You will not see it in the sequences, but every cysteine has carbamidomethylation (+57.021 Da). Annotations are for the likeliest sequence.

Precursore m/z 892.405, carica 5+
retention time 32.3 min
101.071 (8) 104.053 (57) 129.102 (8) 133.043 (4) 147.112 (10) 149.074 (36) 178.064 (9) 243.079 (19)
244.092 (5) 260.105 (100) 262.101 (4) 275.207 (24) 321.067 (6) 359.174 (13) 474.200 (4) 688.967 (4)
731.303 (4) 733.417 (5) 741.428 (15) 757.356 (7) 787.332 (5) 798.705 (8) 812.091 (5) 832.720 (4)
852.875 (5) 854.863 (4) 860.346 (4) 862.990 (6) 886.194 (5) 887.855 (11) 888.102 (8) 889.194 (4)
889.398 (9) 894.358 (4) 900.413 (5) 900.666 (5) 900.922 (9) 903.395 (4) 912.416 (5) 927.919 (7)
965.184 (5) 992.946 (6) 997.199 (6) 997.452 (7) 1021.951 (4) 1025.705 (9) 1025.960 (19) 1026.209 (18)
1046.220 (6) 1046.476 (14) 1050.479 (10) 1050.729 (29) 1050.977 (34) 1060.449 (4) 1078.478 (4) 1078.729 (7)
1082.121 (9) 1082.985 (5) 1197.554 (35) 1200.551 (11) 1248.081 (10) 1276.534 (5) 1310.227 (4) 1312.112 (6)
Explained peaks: 260.105: b2; 104.053: Imm-M; 1197.554: y22²⁺; 275.207: y2; 243.079: b2-NH3; 359.174: b3; 1248.081: y23²⁺; 147.112: y1; 798.705: y22³⁺; 129.102: y1-H2O; 101.071: Imm-Q; 927.919: y17²⁺; 1312.112: y24²⁺; 244.092: internal DQ; 733.417: y7; 474.200: b4; 860.346: b7; 731.303: b6
Leading candidate: MQVDQEEPHVEEQQQQTPAENKAESEEMETSQAGSKDKK (prob. 90%)
Modified residues: none; Protein match: Heat shock 70 kDa protein 4 (HSPA4, P34932); Location: 522-560; Species: Homo sapiens; Order not shown by the fragments: M1-Q2, Q5-E6, P8-Q15, P18-K22, A23-Q32, A33-D37

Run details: Source species: Homo sapiens. Digested with trypsin. The method of fragmentation was HCD.